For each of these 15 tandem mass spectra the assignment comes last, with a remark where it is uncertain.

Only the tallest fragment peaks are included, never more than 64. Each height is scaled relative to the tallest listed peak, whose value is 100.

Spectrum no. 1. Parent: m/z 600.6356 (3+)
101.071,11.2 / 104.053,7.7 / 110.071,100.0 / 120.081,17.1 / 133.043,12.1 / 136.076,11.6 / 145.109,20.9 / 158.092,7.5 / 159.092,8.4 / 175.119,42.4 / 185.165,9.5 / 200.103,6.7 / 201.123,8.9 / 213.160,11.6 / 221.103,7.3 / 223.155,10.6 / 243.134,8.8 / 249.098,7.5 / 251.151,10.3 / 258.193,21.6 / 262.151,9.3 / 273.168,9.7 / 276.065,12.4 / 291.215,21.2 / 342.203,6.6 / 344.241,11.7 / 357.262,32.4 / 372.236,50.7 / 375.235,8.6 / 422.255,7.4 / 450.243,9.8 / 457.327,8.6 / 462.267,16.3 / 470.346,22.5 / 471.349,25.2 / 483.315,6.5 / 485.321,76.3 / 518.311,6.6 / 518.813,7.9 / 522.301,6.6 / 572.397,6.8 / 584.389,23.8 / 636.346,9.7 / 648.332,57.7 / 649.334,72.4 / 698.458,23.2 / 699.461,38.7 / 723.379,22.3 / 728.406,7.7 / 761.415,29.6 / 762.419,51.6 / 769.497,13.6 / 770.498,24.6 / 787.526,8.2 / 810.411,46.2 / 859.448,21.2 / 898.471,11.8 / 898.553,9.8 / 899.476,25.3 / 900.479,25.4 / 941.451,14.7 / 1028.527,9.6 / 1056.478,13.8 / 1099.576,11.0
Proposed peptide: [+144.1021]-GAVLVC[+57.0215]DMSSNFLSR, secure
Precursor error: +1.2 ppm
Bond coverage: 13 of 14
Identified fragments: 104.05: M immonium, 120.08: F immonium, 133.04: C(cam) immonium, 145.11: whole tag, 158.09: y1-NH3, 175.12: y1, 262.15: y2, 273.17: b2, 344.24: a3, 372.24: b3, 375.24: y3, 457.33: a4, 485.32: b4, 522.30: y4, 584.39: b5, 636.35: y5, 723.38: y6, 810.41: y7, 859.45: b7, 941.45: y8, 1056.48: y9

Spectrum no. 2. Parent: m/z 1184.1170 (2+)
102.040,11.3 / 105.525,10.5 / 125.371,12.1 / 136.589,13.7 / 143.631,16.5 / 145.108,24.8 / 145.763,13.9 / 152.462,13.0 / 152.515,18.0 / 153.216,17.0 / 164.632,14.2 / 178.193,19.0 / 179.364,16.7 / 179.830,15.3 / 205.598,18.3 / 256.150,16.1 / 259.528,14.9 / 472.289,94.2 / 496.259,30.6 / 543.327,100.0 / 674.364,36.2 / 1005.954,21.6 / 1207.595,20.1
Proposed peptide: [+144.1021]-VLDAMLPYLVNYYGNPHSR picked at isotope +1, uncertain
Identified fragments: 145.11: whole tag, 472.29: b3, 496.26: y4, 543.33: b4, 674.36: b5

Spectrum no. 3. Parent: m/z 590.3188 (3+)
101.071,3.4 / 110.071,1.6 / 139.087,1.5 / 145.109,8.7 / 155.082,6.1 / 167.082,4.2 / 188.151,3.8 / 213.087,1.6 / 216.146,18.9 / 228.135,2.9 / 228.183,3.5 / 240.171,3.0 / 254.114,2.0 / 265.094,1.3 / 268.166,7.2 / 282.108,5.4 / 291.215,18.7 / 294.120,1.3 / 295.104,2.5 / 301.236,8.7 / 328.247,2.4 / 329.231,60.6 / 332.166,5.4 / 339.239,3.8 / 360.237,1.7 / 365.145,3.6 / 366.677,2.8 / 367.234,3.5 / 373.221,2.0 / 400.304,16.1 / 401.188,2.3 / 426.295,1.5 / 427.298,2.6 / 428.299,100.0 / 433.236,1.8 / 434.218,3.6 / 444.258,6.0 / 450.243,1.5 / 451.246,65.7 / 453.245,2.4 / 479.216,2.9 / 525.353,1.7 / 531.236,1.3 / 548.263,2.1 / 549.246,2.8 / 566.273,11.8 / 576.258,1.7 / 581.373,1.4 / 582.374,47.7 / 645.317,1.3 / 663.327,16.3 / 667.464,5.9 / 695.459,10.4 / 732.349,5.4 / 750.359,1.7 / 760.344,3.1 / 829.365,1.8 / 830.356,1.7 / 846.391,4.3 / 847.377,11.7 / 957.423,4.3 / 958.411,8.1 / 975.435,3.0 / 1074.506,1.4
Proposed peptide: [+144.1021]-AIVPGIVQN[-17.0265]SPDC[+57.0215]K[+144.1021], favoured
Identified fragments: 101.07: Q immonium, 145.11: whole tag, 155.08: int(PG), 188.15: a1, 213.09: int(PD), 216.15: b1, 228.14: int(VQ), 268.17: int(PGI), 282.11: int(N[-17.0265]SP), 291.22: y1, 301.24: a2, 329.23: b2, 332.17: y4²⁺, 366.68: y5-H2O²⁺, 367.23: int(IVPG), 400.30: a3, 428.30: b3, 433.24: y2-H2O, 434.22: y2-NH3, 451.25: y2, 479.22: y7-H2O²⁺, 525.35: b4, 548.26: y3-H2O, 549.25: y3-NH3, 566.27: y3, 582.37: b5, 645.32: y4-H2O, 663.33: y4, 667.46: a6, 695.46: b6, 732.35: y5-H2O, 750.36: y5, 829.37: y6-H2O, 830.36: y6-NH3, 847.38: y6, 957.42: y7-H2O, 958.41: y7-NH3, 975.44: y7, 1074.51: y8

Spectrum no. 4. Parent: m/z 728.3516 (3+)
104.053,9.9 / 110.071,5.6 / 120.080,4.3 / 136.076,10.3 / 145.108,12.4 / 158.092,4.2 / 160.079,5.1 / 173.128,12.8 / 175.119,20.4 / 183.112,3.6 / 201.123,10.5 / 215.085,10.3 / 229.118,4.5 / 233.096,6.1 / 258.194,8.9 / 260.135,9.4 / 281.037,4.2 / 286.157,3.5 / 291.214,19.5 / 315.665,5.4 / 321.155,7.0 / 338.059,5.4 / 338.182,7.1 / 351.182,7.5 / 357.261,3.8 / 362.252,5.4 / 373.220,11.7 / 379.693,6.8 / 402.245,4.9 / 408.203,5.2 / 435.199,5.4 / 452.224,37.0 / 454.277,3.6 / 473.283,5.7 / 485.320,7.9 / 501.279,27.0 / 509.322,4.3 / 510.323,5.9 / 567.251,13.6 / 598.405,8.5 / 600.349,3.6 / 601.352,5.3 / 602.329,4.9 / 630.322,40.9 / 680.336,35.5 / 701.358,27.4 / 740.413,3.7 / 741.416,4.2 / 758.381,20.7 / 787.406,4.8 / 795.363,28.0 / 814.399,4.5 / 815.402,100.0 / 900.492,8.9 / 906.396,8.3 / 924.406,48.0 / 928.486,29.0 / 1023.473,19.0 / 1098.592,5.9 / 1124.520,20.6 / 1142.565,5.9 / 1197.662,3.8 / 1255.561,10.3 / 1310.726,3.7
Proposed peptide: [+144.1021]-DIQEAGGIMTVEDLN[+0.9840]NYR, secure
Precursor error: -0.2 ppm
Bond coverage: 17 of 17
Identified fragments: 104.05: M immonium, 136.08: Y immonium, 145.11: whole tag, 158.09: y1-NH3, 173.13: int(TV-CO), 175.12: y1, 183.11: int(TV-H2O), 201.12: int(TV), 215.09: int(MT-H2O), 229.12: int(VE), 233.10: int(MT), 260.14: b1, 321.16: y2-NH3, 338.18: y2, 373.22: b2, 435.20: y3-NH3, 452.22: y3, 473.28: a3, 501.28: b3, 567.25: y4, 602.33: a4, 630.32: b4, 680.34: y5, 701.36: b5, 758.38: b6, 787.41: a7, 795.36: y6, 815.40: b7, 900.49: a8, 906.40: y7-H2O, 924.41: y7, 928.49: b8, 1023.47: y8, 1124.52: y9, 1142.57: b10-H2O, 1255.56: y10

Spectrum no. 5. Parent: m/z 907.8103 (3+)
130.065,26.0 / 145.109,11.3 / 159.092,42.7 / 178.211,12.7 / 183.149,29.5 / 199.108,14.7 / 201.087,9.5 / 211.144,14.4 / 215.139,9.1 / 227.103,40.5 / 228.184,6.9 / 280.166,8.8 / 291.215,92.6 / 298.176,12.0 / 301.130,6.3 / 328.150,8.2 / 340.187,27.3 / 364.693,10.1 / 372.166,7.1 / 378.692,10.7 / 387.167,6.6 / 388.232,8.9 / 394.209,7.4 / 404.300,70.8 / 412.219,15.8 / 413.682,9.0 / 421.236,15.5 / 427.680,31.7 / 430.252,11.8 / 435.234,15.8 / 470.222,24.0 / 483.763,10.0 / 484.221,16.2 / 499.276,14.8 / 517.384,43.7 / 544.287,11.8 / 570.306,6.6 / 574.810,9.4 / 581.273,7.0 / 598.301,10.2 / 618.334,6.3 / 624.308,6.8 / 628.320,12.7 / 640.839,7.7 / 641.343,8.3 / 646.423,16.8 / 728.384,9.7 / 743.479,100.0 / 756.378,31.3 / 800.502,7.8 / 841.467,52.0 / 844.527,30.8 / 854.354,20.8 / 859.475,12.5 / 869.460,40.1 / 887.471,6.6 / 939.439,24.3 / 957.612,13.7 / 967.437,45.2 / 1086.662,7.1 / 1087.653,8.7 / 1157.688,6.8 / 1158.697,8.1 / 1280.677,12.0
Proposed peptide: [+144.1021]-ERS[+79.9663]EQIPLSNWAELTPELLK[+144.1021], secure
Precursor error: +2.2 ppm
Bond coverage: 12 of 19
Identified fragments: 145.11: whole tag, 159.09: W immonium, 183.15: int(IP-CO), 199.11: int(TP), 201.09: int(AE), 211.14: int(IP), 215.14: int(LT), 227.10: int(PE), 280.17: int(PLS-H2O), 291.22: y1, 298.18: int(PLS), 301.13: int(NW), 328.15: int(TPE), 340.19: int(PEL), 372.17: int(NWA), 378.69: b5-H3PO4²⁺, 387.17: int(WAE), 404.30: y2, 412.22: int(PLSN), 427.68: b5²⁺, 430.25: b2, 435.23: b6-H3PO4²⁺, 483.76: b7-H3PO4²⁺, 484.22: b6²⁺, 499.28: b3-H3PO4, 517.38: y3, 598.30: int(PLSNW), 628.32: b4-H3PO4, 640.84: b10-H3PO4²⁺, 641.34: b10-H3PO4²⁺ M+1, 646.42: y4, 743.48: y5, 756.38: b5-H3PO4, 844.53: y6, 854.35: b5, 869.46: b6-H3PO4, 939.44: a6, 957.61: y7, 967.44: b6, 1086.66: y8, 1157.69: y9, 1158.70: y9 M+1, 1280.68: b10-H3PO4

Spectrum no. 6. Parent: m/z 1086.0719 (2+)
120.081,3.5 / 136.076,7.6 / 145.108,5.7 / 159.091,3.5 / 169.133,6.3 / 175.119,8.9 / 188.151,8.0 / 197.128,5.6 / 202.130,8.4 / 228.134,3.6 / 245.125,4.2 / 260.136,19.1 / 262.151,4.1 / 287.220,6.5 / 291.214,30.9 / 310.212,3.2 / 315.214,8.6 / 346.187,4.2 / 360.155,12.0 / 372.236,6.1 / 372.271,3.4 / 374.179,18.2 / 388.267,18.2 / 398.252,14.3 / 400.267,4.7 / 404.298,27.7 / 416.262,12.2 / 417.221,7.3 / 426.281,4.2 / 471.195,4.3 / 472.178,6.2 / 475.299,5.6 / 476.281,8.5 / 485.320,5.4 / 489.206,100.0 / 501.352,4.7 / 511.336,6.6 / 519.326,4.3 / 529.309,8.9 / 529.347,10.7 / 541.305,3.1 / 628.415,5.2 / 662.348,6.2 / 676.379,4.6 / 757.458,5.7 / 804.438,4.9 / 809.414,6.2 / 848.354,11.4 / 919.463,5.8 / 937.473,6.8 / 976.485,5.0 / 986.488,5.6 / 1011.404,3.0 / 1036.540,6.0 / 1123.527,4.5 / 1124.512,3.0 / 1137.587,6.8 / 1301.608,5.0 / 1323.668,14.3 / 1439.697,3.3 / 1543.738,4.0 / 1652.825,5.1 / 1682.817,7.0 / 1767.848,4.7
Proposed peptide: [+144.1021]-GLTLVELWEGSSVDDIK[+144.1021] plus a sodium ion in place of a proton (+21.982 Da), site not determined, probable
Identified fragments: 145.11: whole tag, 159.09: W immonium, 202.13: b1, 287.22: a2, 291.21: y1, 315.21: b2, 388.27: a3, 398.25: b3-H2O, 404.30: y2, 416.26: b3, 501.35: a4, 511.34: b4-H2O, 519.33: y3, 529.35: b4, 628.42: b5, 757.46: b6, 1301.61: y10, 1543.74: y12, 1652.83: b14, 1767.85: b15

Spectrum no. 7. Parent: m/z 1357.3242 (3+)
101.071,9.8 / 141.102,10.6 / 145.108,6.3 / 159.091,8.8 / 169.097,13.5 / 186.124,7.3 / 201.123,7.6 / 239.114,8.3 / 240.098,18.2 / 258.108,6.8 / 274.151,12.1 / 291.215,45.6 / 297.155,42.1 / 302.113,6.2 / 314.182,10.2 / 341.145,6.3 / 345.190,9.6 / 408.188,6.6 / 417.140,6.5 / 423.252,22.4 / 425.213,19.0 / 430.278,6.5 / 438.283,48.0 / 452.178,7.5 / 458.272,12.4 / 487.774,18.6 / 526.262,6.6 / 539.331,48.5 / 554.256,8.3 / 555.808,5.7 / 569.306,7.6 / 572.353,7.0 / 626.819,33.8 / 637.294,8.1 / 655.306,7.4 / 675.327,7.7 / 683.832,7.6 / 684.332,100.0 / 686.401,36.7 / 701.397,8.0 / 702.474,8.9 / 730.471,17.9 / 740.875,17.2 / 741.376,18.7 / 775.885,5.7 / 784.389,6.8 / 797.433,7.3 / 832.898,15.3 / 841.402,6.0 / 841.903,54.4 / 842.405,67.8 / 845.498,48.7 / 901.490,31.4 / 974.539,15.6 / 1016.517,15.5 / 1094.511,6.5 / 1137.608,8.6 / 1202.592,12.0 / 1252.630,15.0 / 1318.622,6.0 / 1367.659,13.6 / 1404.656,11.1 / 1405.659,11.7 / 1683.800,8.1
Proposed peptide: [+144.1021]-EALK[+144.1021]DEYDDLSDLTPAQQETLSDWDSQFTFK[+144.1021] picked at isotope +2, probable
Bond coverage: 20 of 30
Identified fragments: 101.07: Q immonium, 141.10: int(PA-CO), 145.11: whole tag, 159.09: W immonium, 169.10: int(PA), 201.12: int(LS), 240.10: int(QE-H2O), 258.11: int(QE), 274.15: b1, 291.22: y1, 297.16: int(PAQ), 302.11: int(DW), 345.19: b2, 417.14: int(DWD), 423.25: b5²⁺, 425.21: int(PAQQ), 430.28: a3, 438.28: y2, 458.27: b3, 487.77: b6²⁺, 539.33: y3, 554.26: int(PAQQE), 569.31: b7²⁺, 572.35: int(ALK[+144.1021]D), 626.82: b8²⁺, 655.31: int(PAQQET), 675.33: b9-H2O²⁺, 684.33: b9²⁺, 686.40: y4, 702.47: a4, 730.47: b4, 740.88: b10²⁺, 741.38: b10²⁺ M+1, 784.39: b11²⁺, 797.43: y5-NH3, 832.90: b12-H2O²⁺, 841.90: b12²⁺, 842.41: b12²⁺ M+1, 845.50: b5, 901.49: y6, 974.54: b6, 1016.52: y7, 1137.61: b7, 1202.59: y8, 1252.63: b8, 1367.66: b9, 1404.66: y10, 1405.66: y10 M+1

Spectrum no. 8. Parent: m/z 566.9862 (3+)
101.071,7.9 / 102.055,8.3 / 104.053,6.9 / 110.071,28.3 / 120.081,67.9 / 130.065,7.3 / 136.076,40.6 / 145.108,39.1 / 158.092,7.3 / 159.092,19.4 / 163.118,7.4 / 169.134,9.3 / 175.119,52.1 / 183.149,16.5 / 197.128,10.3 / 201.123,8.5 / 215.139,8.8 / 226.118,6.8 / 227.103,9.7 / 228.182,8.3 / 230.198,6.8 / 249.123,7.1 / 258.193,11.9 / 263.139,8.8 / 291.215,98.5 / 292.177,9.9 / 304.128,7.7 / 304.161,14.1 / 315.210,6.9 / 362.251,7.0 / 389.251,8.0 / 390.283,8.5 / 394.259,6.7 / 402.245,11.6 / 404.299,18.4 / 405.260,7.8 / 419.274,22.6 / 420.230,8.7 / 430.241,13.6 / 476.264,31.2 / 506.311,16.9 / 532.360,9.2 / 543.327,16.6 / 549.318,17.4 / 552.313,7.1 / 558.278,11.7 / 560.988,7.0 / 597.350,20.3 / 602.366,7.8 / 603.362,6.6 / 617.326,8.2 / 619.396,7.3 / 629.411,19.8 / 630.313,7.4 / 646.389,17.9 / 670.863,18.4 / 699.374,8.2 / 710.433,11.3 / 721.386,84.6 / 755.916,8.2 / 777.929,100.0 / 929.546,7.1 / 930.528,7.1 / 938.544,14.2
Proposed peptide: [+144.1021]-ITFIESPVSAVITR and a sodium ion in place of a proton (+21.982 Da), position not fixed by the fragments, probable
Identified fragments: 120.08: F immonium, 145.11: whole tag, 158.09: y1-NH3, 175.12: y1, 230.20: a1, 258.19: b1, 389.25: y3, 506.31: b3, 560.99: precursor-H2O³⁺, 619.40: b4, 646.39: y6, 670.86: y12²⁺, 721.39: y13²⁺, 929.55: y9

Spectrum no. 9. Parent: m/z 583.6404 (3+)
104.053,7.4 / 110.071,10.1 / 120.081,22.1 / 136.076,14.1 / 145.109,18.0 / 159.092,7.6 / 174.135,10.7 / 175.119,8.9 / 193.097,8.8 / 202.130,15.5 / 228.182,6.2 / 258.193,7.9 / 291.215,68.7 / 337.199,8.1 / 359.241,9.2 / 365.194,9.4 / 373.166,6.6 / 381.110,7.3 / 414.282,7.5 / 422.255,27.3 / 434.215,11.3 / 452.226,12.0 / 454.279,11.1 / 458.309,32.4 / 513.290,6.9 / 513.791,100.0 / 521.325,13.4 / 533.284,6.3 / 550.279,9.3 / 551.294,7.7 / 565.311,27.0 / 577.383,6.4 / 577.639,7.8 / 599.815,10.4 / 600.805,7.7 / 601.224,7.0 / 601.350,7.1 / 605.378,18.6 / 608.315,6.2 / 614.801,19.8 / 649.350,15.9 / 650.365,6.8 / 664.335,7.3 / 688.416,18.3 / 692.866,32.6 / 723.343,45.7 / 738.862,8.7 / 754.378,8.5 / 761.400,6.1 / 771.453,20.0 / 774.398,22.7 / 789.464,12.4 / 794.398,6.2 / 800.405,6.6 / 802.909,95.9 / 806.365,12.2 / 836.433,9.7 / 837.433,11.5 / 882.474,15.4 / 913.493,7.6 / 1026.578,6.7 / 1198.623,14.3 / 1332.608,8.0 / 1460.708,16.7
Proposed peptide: [+144.1021]-GYSVGDLLQEVMK[+144.1021] with a sodium ion in place of a proton (+21.982 Da) (unlocalised), probable
Identified fragments: 104.05: M immonium, 136.08: Y immonium, 145.11: whole tag, 174.14: a1, 202.13: b1, 291.22: y1, 337.20: a2, 365.19: b2, 422.26: y2, 434.22: b3-H2O, 452.23: b3, 513.79: y7²⁺, 521.33: y3, 533.28: b4-H2O, 551.29: b4, 577.64: precursor-H2O³⁺, 599.82: y9²⁺, 608.32: b5, 649.35: y10²⁺, 692.87: y11²⁺, 723.34: b6, 774.40: y12²⁺, 800.41: y5, 836.43: b7, 913.49: y6, 1026.58: y7, 1198.62: y9

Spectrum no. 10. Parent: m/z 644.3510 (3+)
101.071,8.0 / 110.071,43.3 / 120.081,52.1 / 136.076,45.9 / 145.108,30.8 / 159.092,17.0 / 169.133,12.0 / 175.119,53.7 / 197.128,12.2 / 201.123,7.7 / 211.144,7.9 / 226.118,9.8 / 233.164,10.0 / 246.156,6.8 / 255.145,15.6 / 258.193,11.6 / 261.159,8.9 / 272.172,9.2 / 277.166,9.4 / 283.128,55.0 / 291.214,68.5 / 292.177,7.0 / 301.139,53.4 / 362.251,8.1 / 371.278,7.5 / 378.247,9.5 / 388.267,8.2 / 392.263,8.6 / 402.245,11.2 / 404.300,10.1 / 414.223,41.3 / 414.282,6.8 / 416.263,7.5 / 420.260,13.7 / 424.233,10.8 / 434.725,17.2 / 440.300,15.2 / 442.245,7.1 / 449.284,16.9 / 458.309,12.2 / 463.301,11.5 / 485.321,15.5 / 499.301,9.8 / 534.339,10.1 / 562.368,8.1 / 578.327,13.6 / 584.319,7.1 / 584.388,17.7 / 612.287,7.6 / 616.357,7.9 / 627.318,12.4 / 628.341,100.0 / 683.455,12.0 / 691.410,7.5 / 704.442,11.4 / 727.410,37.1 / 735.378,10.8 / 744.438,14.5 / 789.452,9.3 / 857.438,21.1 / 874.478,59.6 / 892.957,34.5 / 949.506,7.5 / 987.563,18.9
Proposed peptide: [+144.1021]-FQPVHDLTIGVEFGAR picked at isotope +1, uncertain
Identified fragments: 101.07: Q immonium, 110.07: H immonium, 120.08: F immonium, 145.11: whole tag, 175.12: y1, 246.16: y2, 292.18: b1, 434.73: b6²⁺, 616.36: b4, 735.38: y7, 949.51: y9

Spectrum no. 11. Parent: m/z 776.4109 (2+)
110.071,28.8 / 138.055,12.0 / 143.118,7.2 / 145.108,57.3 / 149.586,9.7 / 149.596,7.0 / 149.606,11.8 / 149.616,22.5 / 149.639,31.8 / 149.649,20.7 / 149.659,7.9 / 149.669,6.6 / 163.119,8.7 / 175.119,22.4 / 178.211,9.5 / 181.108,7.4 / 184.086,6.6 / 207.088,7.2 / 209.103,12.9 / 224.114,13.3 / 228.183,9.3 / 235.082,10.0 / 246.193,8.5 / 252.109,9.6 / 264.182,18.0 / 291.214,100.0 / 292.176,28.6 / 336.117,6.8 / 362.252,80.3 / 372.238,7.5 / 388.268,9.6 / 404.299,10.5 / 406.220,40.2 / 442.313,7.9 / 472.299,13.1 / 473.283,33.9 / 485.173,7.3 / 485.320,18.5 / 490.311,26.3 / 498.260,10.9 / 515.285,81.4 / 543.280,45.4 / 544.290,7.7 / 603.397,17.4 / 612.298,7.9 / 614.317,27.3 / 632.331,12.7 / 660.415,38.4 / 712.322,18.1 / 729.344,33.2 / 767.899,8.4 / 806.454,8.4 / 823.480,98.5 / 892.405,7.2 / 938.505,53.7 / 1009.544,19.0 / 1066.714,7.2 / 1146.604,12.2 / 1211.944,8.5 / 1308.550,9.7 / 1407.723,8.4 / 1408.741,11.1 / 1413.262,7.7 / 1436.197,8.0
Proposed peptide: [+144.1021]-FNHAN[+0.9840]YGLQAK[+144.1021], secure
Precursor error: -0.8 ppm
Bond coverage: 10 of 10
Identified fragments: 110.07: H immonium, 145.11: whole tag, 181.11: int(HA-CO), 209.10: int(HA), 224.11: int(NH-CO), 252.11: int(NH), 264.18: a1, 291.21: y1, 292.18: b1, 336.12: int(N[+0.9840]YG), 362.25: y2, 406.22: b2, 472.30: y3-H2O, 473.28: y3-NH3, 490.31: y3, 515.29: a3, 543.28: b3, 603.40: y4, 614.32: b4, 660.42: y5, 712.32: b5-NH3, 729.34: b5, 767.90: precursor-NH3²⁺, 806.45: y6-NH3, 823.48: y6, 892.41: b6, 938.51: y7, 1009.54: y8, 1146.60: y9

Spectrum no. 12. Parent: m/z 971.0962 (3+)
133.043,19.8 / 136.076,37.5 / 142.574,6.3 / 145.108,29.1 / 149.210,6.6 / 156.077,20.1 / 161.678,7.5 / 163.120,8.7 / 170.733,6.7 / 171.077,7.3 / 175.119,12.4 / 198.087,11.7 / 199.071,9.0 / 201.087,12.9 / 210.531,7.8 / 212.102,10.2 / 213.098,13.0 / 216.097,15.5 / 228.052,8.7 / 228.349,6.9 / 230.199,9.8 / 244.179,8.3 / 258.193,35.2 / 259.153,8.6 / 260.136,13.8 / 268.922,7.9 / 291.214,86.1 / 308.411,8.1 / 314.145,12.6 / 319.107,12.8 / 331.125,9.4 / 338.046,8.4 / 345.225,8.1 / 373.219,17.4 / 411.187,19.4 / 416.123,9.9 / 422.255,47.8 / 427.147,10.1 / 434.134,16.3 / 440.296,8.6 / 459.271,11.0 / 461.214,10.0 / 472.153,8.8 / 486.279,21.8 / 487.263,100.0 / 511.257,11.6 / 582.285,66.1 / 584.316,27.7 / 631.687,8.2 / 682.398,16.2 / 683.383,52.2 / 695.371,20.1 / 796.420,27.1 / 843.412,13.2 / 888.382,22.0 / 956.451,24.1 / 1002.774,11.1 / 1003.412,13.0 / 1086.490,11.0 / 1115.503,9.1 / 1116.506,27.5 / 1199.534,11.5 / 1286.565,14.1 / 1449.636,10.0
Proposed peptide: [+144.1021]-N[+0.9840]LNPVC[+57.0215]GTDMNTYSNEC[+57.0215]TLC[+57.0215]MK[+144.1021], probable
Precursor error: +3.4 ppm
Bond coverage: 16 of 21
Identified fragments: 133.04: C(cam) immonium, 136.08: Y immonium, 145.11: whole tag, 198.09: int(NT-H2O), 212.10: int(NP), 216.10: int(NT), 260.14: b1, 291.21: y1, 319.11: int(C[+57.0215]GT), 331.13: int(SNE), 345.23: a2, 373.22: b2, 422.26: y2, 434.13: int(C[+57.0215]GTD), 459.27: a3, 487.26: b3, 582.29: y3, 584.32: b4, 683.38: b5, 695.37: y4, 796.42: y5, 843.41: b6, 956.45: y6, 1116.51: b9, 1199.53: y8, 1286.57: y9, 1449.64: y10

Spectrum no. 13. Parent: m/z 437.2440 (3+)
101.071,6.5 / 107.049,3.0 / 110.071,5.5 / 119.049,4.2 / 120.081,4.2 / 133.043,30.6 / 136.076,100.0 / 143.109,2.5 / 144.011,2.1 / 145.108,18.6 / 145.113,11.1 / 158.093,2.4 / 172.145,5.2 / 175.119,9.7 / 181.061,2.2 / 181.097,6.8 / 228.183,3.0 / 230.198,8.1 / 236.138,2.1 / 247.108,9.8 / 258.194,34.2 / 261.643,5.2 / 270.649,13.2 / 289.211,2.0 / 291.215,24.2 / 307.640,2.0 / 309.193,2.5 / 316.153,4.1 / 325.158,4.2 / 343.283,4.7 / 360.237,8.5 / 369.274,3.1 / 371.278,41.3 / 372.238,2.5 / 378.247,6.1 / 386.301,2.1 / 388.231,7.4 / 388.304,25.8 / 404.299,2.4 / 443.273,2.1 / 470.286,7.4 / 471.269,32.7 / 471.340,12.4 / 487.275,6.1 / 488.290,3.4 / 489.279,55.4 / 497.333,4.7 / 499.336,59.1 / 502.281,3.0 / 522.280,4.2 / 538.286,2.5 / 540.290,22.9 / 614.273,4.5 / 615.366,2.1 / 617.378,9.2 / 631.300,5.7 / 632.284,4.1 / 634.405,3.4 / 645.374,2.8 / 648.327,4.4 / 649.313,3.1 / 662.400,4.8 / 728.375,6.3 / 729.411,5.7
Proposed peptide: [+144.1021]-LIQYC[+57.0215]QS[-18.0106]K[+144.1021], favoured
Identified fragments: 101.07: Q immonium, 133.04: C(cam) immonium, 136.08: Y immonium, 145.11: whole tag, 230.20: a1, 236.14: y3-NH3²⁺, 258.19: b1, 291.22: y1, 316.15: y4-NH3²⁺, 343.28: a2, 360.24: y2, 371.28: b2, 470.29: y3-H2O, 471.27: y3-NH3, 471.34: a3, 499.34: b3, 631.30: y4-NH3, 634.41: a4, 645.37: b4-NH3, 648.33: y4, 662.40: b4

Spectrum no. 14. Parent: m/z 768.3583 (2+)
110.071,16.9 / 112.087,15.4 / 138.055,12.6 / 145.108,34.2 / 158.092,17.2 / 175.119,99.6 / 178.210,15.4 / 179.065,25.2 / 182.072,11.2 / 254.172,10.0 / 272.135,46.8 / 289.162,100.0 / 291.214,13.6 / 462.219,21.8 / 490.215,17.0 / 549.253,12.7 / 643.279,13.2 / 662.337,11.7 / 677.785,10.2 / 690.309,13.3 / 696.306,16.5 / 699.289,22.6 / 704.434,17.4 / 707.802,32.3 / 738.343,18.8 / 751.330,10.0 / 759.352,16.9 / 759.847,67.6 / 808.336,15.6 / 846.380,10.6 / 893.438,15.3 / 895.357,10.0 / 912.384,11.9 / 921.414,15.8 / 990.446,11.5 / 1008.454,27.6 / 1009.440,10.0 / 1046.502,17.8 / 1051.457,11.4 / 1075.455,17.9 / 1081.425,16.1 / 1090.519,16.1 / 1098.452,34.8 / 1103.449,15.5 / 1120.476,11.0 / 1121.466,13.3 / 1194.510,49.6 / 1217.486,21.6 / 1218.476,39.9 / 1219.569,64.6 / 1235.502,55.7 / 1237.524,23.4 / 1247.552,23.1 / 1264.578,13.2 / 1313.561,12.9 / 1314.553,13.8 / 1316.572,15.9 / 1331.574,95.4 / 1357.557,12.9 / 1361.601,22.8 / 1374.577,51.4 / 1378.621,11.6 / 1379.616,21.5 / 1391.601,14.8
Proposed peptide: [+144.1021]-HGESLWNQENR and a sodium ion in place of a proton (+21.982 Da), position not fixed by the fragments, probable
Identified fragments: 110.07: H immonium, 112.09: R-NH3 immonium, 145.11: whole tag, 158.09: y1-NH3, 175.12: y1, 254.17: a1, 272.14: y2-NH3, 289.16: y2, 462.22: a3, 490.22: b3, 643.28: y5-NH3, 759.35: precursor-H2O²⁺, 759.85: precursor-NH3²⁺, 846.38: y6, 990.45: b7, 1046.50: y8, 1237.52: y10-NH3, 1247.55: b9, 1361.60: b10

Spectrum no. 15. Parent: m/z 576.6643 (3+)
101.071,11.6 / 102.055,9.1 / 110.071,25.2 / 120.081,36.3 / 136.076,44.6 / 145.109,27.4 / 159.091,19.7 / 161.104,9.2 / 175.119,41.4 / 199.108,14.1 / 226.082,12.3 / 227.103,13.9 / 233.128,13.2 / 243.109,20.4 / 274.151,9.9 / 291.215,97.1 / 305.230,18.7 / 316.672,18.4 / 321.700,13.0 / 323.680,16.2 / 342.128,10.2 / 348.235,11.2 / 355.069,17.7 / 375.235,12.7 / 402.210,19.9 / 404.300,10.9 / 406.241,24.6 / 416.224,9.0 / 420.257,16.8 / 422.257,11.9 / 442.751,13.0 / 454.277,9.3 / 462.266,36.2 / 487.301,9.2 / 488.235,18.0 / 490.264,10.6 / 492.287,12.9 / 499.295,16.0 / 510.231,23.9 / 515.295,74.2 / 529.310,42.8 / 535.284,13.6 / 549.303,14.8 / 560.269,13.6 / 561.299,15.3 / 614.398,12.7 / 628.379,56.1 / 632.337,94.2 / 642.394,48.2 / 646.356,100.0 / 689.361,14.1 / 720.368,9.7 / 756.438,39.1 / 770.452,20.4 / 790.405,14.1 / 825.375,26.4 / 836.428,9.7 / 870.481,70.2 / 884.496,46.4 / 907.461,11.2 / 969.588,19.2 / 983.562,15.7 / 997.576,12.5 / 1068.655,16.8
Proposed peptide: [+144.1021]-EQLIQNLVPE[+14.0157]DK[+144.1021], outside chance; or [+144.1021]-EQLIQNLVPED[+14.0157]K[+144.1021], outside chance; or [+144.1021]-E[+14.0157]QLIQNLVPEDK[+144.1021], outside chance
Identified fragments (first sequence): 101.07: Q immonium, 102.06: E immonium, 145.11: whole tag, 274.15: b1, 291.22: y1, 323.68: y4²⁺, 402.21: b2, 406.24: y2, 487.30: a3, 515.30: b3, 549.30: y3, 628.38: b4, 646.36: y4, 756.44: b5, 870.48: b6, 983.56: b7

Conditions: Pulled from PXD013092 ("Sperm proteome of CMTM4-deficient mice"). Species of origin: Mus musculus. Pooled sperm proteins reduced with DTT, alkylated with iodoacetamide, trypsin digested overnight, iTRAQ labelled; analysed on a Q Exactive. Sample conditions: material: sperm; itraq mix: Cmtm4 knockout and wild type. Proteins were digested with trypsin. Instrument of acquisition: Q Exactive.